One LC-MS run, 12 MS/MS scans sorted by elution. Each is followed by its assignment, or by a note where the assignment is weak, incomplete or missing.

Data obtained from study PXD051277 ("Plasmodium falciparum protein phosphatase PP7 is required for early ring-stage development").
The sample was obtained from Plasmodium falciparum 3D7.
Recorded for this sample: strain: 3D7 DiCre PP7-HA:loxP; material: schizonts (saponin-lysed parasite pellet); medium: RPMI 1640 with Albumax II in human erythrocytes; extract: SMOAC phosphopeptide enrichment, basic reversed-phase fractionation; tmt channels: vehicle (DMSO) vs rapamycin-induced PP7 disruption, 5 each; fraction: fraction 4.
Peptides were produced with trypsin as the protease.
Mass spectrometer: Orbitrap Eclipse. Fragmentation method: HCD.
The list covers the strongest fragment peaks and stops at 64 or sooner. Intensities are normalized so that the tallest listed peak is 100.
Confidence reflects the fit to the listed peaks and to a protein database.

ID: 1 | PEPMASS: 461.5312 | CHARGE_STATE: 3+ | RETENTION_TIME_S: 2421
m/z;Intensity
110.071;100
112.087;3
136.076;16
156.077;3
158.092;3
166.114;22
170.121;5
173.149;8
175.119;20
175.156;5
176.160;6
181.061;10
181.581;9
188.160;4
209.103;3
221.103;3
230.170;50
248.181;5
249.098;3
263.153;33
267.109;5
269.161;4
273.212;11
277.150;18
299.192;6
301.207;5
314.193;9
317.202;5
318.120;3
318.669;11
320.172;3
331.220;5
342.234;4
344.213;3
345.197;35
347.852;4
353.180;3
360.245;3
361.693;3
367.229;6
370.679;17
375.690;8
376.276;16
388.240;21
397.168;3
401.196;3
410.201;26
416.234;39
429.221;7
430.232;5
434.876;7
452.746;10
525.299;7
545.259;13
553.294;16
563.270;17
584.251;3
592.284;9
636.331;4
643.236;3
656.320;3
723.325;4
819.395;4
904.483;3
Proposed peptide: [TMT6plex]-S[Phospho]MDMYDRR
Est. probability: 99%
Residues whose order the peaks leave open: M2-D3, M4-D6
What each peak is: {"tag ion": 230.170, "y2²⁺": 166.114, "y1": 175.119, "y5²⁺": 370.679, "immonium Y": 136.076, "b3-H3PO4": 545.259, "y2-NH3": 314.193, "y4-NH3": 592.284, "y3-NH3": 429.221, "b2-H3PO4": 430.232, "y2": 331.220, "y5-NH3": 723.325, "immonium R-NH3": 112.087, "b1": 397.168, "y1-NH3": 158.092, "b3": 643.236}

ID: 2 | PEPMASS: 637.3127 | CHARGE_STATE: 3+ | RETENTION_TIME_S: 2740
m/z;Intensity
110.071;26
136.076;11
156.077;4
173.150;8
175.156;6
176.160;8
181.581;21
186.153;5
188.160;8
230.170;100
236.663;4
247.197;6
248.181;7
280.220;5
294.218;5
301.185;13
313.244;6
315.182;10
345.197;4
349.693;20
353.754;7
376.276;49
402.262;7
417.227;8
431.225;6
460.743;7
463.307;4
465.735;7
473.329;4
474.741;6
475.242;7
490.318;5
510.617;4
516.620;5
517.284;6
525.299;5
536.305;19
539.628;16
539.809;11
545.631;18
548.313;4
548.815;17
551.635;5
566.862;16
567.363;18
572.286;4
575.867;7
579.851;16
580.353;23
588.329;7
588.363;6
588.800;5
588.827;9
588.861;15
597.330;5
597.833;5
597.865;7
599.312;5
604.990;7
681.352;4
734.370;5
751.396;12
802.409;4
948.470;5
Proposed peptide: [TMT6plex]-RNES[Phospho]YSLNTC[Carbamidomethyl]K[TMT6plex]
Est. probability: 99%
Residues whose order the peaks leave open: R1-E3, S4-L7, N8-T9
What each peak is: {"tag ion": 230.170, "y1": 376.276, "b4-H3PO4²⁺": 349.693, "y2": 536.305, "y4": 751.396, "immonium Y": 136.076, "b3²⁺": 315.182, "b6-H3PO4²⁺ 13C": 475.242, "b6-H3PO4²⁺": 474.741, "b5-H3PO4²⁺": 431.225, "y4-NH3": 734.370, "b6-H3PO4": 948.470}

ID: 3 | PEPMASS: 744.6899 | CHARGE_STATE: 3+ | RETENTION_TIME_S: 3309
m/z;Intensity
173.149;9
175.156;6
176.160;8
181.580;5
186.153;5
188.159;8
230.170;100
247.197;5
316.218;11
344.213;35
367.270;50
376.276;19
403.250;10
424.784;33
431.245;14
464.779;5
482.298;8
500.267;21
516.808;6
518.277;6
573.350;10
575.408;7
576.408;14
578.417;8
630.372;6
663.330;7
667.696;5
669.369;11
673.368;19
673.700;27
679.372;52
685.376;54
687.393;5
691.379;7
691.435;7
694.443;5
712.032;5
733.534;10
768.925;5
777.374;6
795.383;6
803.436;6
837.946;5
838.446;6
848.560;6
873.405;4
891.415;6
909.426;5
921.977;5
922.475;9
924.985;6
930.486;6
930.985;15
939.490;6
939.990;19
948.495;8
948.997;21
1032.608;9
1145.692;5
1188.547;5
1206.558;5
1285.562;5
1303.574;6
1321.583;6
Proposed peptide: [TMT6plex]-NSS[Phospho]YNNLS[Phospho]DDK[TMT6plex]K[TMT6plex]
Est. probability: 98%
Residues whose order the peaks leave open: S3-S8
What each peak is: {"tag ion": 230.170, "y2²⁺": 367.270, "b1": 344.213, "y3²⁺": 424.784, "b3-H3PO4": 500.267, "y1": 376.276, "b2": 431.245, "a1": 316.218, "a2": 403.250, "y6-H3PO4²⁺": 573.350, "y2": 733.534, "y5-H3PO4": 1032.608, "y4²⁺": 482.298, "b4-H3PO4": 663.330, "b6-H3PO4": 891.415, "y5-H3PO4²⁺": 516.808, "y3": 848.560, "y7-H3PO4²⁺": 630.372, "b5-H3PO4": 777.374, "y8-H3PO4²⁺": 687.393, "p-H3PO4³⁺": 712.032, "y9-H3PO4²⁺": 768.925, "y6-H3PO4": 1145.692}

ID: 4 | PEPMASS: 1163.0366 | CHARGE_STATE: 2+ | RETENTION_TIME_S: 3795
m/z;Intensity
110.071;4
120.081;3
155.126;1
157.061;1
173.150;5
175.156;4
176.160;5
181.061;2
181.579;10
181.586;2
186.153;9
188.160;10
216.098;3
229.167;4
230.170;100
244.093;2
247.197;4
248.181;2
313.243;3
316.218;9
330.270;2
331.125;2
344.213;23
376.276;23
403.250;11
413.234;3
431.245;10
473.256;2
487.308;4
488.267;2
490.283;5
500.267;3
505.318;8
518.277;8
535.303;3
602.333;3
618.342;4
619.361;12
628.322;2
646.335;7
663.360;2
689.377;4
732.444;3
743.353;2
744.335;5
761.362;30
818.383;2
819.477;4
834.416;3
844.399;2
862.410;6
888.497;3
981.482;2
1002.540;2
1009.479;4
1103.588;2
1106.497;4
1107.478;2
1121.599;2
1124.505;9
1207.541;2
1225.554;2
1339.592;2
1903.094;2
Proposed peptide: [TMT6plex]-NSSQDTFDTNS[Phospho]SINEK[TMT6plex]
Est. probability: 95%
Residues whose order the peaks leave open: none
What each peak is: {"tag ion": 230.170, "b5": 761.362, "y1": 376.276, "b1": 344.213, "y3": 619.361, "a2": 403.250, "b2": 431.245, "b8": 1124.505, "a1": 316.218, "y2": 505.318, "b3": 518.277, "b4": 646.335, "b6": 862.410, "a3": 490.283, "b5-NH3": 744.335, "a4": 618.342, "b8-H2O": 1106.497, "y5": 819.477, "b7": 1009.479, "y2-H2O": 487.308, "b3-H2O": 500.267, "immonium F": 120.081, "y4": 732.444, "internal SQ": 216.098, "y6-H3PO4": 888.497, "a6": 834.416, "b2-H2O": 413.234, "y3-NH3": 602.333, "b5-H2O": 743.353, "a7": 981.482, "y7-H3PO4": 1002.540, "b10": 1339.592, "y8-H3PO4": 1103.588, "internal QD": 244.093, "b9": 1225.554, "b4-H2O": 628.322, "b9-H2O": 1207.541, "internal SQD": 331.125, "b8-NH3": 1107.478, "b6-H2O": 844.399}

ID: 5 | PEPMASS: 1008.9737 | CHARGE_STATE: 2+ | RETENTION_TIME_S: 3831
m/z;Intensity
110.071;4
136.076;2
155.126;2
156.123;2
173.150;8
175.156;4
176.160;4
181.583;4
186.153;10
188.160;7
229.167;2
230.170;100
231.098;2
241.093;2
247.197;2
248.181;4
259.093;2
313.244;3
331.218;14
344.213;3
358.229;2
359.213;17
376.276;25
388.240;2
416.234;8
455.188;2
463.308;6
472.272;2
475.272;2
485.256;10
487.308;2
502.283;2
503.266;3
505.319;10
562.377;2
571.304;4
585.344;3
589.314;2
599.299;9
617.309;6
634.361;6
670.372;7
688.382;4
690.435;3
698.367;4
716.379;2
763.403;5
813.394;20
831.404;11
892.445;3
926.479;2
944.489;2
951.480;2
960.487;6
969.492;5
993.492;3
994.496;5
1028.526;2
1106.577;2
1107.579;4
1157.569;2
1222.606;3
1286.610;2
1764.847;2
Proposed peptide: [TMT6plex]-EGSNVDIT[Phospho]EEEEK[TMT6plex]
Est. probability: 98%
Residues whose order the peaks leave open: none
What each peak is: {"tag ion": 230.170, "y1": 376.276, "b6-H2O": 813.394, "b1": 359.213, "a1": 331.218, "b6": 831.404, "b3-H2O": 485.256, "y2": 505.319, "b4-H2O": 599.299, "b2": 416.234, "y3": 634.361, "b4": 617.309, "y4": 763.403, "a5": 688.382, "b5-H2O": 698.367, "y5": 892.445, "b3": 503.266, "a4": 589.314, "b7-H2O": 926.479, "a2": 388.240, "a3": 475.272, "y2-H2O": 487.308, "b7": 944.489, "b5": 716.379, "internal EE": 259.093, "internal EE-CO": 231.098}

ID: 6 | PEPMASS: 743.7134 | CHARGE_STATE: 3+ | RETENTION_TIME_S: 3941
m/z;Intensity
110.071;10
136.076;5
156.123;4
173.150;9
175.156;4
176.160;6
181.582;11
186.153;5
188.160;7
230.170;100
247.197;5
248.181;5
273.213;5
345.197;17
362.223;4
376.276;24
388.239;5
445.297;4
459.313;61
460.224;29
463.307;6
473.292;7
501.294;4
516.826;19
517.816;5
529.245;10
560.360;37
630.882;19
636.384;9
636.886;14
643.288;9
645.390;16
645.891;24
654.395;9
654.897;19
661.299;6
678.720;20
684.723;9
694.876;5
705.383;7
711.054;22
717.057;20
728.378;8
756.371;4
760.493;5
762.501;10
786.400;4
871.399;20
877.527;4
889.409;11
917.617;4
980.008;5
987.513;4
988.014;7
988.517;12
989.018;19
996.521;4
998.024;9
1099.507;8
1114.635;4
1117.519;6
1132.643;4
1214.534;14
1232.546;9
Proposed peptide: [TMT6plex]-DDS[Phospho]NIDLDDK[TMT6plex]PSK[TMT6plex]
Est. probability: 99%
Residues whose order the peaks leave open: S3-D6, L7-D8
What each peak is: {"tag ion": 230.170, "y4²⁺": 459.313, "y3": 560.360, "b2": 460.224, "y1": 376.276, "p-H3PO4³⁺": 711.054, "b6-H3PO4": 871.399, "y7²⁺": 630.882, "y5²⁺": 516.826, "b1": 345.197, "b9-H3PO4": 1214.534, "b3-H3PO4": 529.245, "b4-H3PO4": 643.288, "b8-H3PO4": 1099.507, "y2": 463.307, "y2-H2O": 445.297, "y4": 917.617, "b5-H3PO4": 756.371, "b10-H3PO4²⁺": 786.400}

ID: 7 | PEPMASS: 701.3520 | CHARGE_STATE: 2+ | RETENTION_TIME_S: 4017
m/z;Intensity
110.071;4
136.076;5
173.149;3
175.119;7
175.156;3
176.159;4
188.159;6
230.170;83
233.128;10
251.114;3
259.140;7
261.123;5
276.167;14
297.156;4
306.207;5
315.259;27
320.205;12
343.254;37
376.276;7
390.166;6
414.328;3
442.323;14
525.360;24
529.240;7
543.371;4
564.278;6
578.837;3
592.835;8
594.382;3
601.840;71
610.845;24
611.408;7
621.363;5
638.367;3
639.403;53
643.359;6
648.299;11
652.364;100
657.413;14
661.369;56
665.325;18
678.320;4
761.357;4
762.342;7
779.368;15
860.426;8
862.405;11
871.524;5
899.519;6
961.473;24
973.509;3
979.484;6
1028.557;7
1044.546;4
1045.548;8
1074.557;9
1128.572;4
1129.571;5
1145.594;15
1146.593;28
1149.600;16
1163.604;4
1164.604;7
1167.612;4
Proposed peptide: [TMT6plex]-IVT[Phospho]NPYERT
Est. probability: 99%
Residues whose order the peaks leave open: P5-E7, R8-T9
What each peak is: {"p-H3PO4²⁺": 652.364, "tag ion": 230.170, "b4-H3PO4": 639.403, "b1": 343.254, "a1": 315.259, "b3-H3PO4": 525.360, "y8-H3PO4": 961.473, "y5": 665.325, "y6": 779.368, "y2": 276.167, "b2": 442.323, "y5-NH3": 648.299, "y7-H3PO4": 862.405, "internal PY-CO": 233.128, "b8-H3PO4²⁺": 592.835, "y2-NH3": 259.140, "b7-H3PO4": 1028.557, "y6-NH3": 762.342, "b6-H2O": 979.484, "internal PYE": 390.166, "b6-H3PO4": 899.519, "internal PY": 261.123, "immonium Y": 136.076, "y6-H2O": 761.357, "a2": 414.328}

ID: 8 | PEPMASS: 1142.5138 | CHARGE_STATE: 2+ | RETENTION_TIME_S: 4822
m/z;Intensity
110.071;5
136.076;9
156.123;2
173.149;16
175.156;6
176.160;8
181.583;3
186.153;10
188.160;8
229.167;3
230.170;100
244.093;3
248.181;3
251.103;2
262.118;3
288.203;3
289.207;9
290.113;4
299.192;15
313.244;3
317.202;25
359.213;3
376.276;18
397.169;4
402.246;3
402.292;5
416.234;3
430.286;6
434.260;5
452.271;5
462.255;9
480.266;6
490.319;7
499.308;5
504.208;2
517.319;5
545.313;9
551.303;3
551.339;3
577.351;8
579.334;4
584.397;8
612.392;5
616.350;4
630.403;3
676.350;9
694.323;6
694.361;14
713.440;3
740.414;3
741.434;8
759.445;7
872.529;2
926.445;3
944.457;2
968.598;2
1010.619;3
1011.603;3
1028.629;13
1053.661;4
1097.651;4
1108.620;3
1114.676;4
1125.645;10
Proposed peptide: [TMT6plex]-SYVDYSY[Phospho]NENYSNK[TMT6plex]
Est. probability: 90%
Could also be: [TMT6plex]-SYVDYS[Phospho]YNENYSNK[TMT6plex] (10%)
The peaks do not settle the modification site.
Residues whose order the peaks leave open: Y5-S6, Y7-N10
What each peak is (best match): {"tag ion": 230.170, "b1": 317.202, "y1": 376.276, "b4": 694.361, "b4-H2O": 676.350, "a1": 289.207, "b2-H2O": 462.255, "immonium Y": 136.076, "y3": 577.351, "y2": 490.319, "b2": 480.266, "a2": 452.271, "b3": 579.334, "b6-H2O": 926.445, "a3": 551.339, "y4": 740.414, "b6": 944.457}

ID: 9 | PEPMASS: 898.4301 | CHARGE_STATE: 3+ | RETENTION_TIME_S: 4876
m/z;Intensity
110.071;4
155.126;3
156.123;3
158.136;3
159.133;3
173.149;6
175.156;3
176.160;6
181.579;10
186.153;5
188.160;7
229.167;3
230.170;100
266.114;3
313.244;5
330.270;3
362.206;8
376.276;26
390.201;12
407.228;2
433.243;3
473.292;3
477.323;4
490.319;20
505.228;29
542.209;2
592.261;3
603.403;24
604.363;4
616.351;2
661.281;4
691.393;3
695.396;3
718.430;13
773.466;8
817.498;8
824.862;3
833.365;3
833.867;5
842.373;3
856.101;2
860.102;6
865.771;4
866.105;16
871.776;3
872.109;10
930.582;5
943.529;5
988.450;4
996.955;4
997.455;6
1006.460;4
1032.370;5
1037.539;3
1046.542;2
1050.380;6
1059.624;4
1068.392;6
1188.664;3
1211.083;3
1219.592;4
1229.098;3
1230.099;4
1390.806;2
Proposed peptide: [TMT6plex]-C[Carbamidomethyl]DSS[Phospho]NC[Carbamidomethyl]DK[TMT6plex]EELVDINK[TMT6plex]
Est. probability: 98%
Residues whose order the peaks leave open: S4-D7
What each peak is: {"tag ion": 230.170, "b2": 505.228, "y1": 376.276, "y3": 603.403, "y2": 490.319, "y4": 718.430, "b1": 390.201, "y9²⁺": 773.466, "a1": 362.206, "y5": 817.498, "b7-H3PO4": 1050.380, "b13-H3PO4²⁺ 13C": 997.455, "b10-H3PO4²⁺ 13C": 833.867, "y6": 930.582, "b4-H3PO4": 661.281, "p-H3PO4³⁺": 865.771, "b13-H3PO4²⁺": 996.955, "y7": 1059.624, "b10-H3PO4²⁺": 833.365, "y8": 1188.664, "y2-NH3": 473.292, "b3": 592.261, "internal K[TMT6plex]EE": 616.351}

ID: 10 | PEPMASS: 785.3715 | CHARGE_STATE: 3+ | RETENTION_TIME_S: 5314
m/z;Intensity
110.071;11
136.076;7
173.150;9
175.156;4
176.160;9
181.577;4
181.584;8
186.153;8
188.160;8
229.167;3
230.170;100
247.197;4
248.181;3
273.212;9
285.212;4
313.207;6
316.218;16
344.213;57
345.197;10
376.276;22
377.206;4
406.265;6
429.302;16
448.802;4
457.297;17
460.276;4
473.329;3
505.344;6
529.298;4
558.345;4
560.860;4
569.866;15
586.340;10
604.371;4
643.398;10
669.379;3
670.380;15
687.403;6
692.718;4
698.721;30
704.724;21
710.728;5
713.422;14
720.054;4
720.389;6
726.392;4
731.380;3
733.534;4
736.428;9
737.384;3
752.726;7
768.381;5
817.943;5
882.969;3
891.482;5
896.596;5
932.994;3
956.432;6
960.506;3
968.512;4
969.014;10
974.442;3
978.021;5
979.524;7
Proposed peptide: [TMT6plex]-M[Oxidation]FS[Phospho]S[Phospho]ENDELYK[TMT6plex]K[TMT6plex]
Est. probability: 90%
Residues whose order the peaks leave open: F2-D7
What each peak is: {"tag ion": 230.170, "y1": 376.276, "y5²⁺": 569.866, "immonium Y": 136.076, "y4²⁺": 505.344, "y3": 896.596, "y5-H2O²⁺": 560.860, "b1": 377.206, "b2-CH4SO": 460.276, "y3²⁺": 448.802, "y2": 733.534}

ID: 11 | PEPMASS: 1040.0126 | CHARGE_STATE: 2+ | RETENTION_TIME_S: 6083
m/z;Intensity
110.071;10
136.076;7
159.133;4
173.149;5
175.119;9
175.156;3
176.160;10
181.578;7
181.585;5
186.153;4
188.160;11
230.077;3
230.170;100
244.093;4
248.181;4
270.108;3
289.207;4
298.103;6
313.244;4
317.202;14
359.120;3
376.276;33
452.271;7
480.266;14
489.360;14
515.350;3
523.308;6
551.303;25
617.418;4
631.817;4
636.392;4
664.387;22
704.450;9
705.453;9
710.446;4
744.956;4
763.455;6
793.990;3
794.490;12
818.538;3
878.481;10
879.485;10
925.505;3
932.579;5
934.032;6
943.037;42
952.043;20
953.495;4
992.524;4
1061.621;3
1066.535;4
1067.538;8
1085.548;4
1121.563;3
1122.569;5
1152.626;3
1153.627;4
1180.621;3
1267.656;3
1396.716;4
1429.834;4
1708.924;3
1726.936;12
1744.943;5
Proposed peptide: [Acetyl]-AS[Phospho]DVS[Phospho]K[TMT6plex]ENISQLK[TMT6plex]
Est. probability: 80%
Could also be: [Acetyl]-AS[Phospho]DVSK[TMT6plex]ENIS[Phospho]QLK[TMT6plex] (5%)
The peaks do not settle the modification site.
What each peak is (best match): {"tag ion": 230.170, "y1": 376.276, "y2": 489.360, "y4": 704.450, "b3-H3PO4": 298.103, "y3": 617.418}

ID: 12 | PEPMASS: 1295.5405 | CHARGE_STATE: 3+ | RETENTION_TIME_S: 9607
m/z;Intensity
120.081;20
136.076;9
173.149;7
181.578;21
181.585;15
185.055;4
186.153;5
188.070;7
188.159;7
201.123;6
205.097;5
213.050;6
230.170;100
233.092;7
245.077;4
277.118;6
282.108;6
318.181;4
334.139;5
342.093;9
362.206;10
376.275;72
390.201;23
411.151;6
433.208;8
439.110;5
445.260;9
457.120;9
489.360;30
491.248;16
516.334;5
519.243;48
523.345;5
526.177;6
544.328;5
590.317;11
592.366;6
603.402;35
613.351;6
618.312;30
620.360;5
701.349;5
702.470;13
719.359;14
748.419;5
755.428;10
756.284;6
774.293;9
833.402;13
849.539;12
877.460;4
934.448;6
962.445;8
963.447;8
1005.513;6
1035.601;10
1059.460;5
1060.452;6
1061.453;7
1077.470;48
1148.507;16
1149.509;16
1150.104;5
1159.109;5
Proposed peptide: [TMT6plex]-C[Carbamidomethyl]EVTNEDAPS[Phospho]DEDIS[Phospho]YEDDFEGEFVNLK[TMT6plex]
Est. probability: 55%
Could also be: [TMT6plex]-C[Carbamidomethyl]EVTNEDAPS[Phospho]DEDISY[Phospho]EDDFEGEFVNLK[TMT6plex] (25%); [TMT6plex]-C[Carbamidomethyl]EVTNEDAPSDEDIS[Phospho]Y[Phospho]EDDFEGEFVNLK[TMT6plex] (20%)
The peaks do not settle the modification site.
What each peak is (best match): {"tag ion": 230.170, "y1": 376.275, "b7": 1077.470, "b2": 519.243, "y3": 603.402, "y2": 489.360, "b3": 618.312, "b1": 390.201, "immonium F": 120.081, "b8 13C": 1149.509, "b8": 1148.507, "a2": 491.248, "b4": 719.359, "y4": 702.470, "b5": 833.402, "y5": 849.539, "a3": 590.317, "a1": 362.206, "y7": 1035.601, "immonium Y": 136.076, "internal GEFV": 433.208, "b6 13C": 963.447, "b6": 962.445, "b7-NH3 13C": 1061.453, "internal VT": 201.123, "b7-NH3": 1060.452, "internal FE": 277.118, "a6": 934.448, "internal FEG": 334.139, "b7-H2O": 1059.460, "b4-H2O": 701.349, "internal ED": 245.077}